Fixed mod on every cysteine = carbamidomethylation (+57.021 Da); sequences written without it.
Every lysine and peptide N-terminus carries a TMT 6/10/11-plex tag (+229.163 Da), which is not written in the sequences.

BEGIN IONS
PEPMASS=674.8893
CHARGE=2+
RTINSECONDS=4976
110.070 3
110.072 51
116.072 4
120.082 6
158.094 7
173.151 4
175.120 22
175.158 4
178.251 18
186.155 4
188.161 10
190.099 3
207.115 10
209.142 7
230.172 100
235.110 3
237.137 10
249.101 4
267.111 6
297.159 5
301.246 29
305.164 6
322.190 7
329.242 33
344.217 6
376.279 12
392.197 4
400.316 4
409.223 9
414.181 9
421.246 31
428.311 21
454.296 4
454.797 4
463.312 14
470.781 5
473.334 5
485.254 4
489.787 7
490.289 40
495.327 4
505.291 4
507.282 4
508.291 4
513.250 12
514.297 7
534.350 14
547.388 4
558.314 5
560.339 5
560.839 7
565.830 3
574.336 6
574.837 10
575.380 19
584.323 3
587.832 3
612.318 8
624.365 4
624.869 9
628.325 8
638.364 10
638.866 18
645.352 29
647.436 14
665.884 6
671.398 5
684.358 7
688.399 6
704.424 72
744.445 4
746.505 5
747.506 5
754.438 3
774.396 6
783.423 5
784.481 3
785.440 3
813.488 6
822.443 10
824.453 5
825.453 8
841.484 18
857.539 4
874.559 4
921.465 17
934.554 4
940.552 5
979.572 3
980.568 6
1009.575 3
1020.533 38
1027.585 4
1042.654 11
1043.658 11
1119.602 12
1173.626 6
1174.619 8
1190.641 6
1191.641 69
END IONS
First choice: VVFEHVSFR (prob. 99%)
Chemical formula: C61[13C]4H98N15[15N]O15
Explained intensity: 57%
Backbone bonds with an ion: 8 of 8
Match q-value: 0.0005
From protein: ABC transporter related (Dhaf_0341, B8G1N5)
Measured neutral mass: 1347.764 Da
Order taken from the database: none
Peak identities:
ion	m/z
y1	175.12
y2	322.19
y3	409.22
y4	508.29
y5	645.35
y6	774.40
y7	921.47
y8	1020.53
b1	329.24
b2	428.31
b3	575.38
b4	704.42
b5	841.48
b5^2	421.25
b6	940.55
b6^2	470.78
b7	1027.59
b7^2	514.30
b8^2	587.83
y1-NH3	158.09
y2-NH3	305.16
y3-NH3	392.20
y5-NH3	628.33
b7-H2O	1009.58
b7-H2O^2	505.29
a1	301.25
a2	400.32
a3	547.39
a5	813.49
parent-H2O^2	665.88
int SF-CO	207.12
int HV-CO	209.14
int SF	235.11
int HV	237.14
int EH-H2O	249.10
int EH	267.11
int FEH	414.18
int VFEH	513.25
immonium H	110.07
immonium F	120.08
intact tag	230.17

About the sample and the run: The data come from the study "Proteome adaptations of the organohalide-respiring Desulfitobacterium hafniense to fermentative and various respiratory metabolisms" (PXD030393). The material is from Desulfitobacterium hafniense DCB-2. Recorded for this sample: strain: DCB-2; material: cells; extract: OFF-Gel peptide fraction; fraction: 09. Enzymatic digestion was performed using trypsin. The measurements used Orbitrap Fusion Lumos as the mass spectrometer and HCD for fragmentation.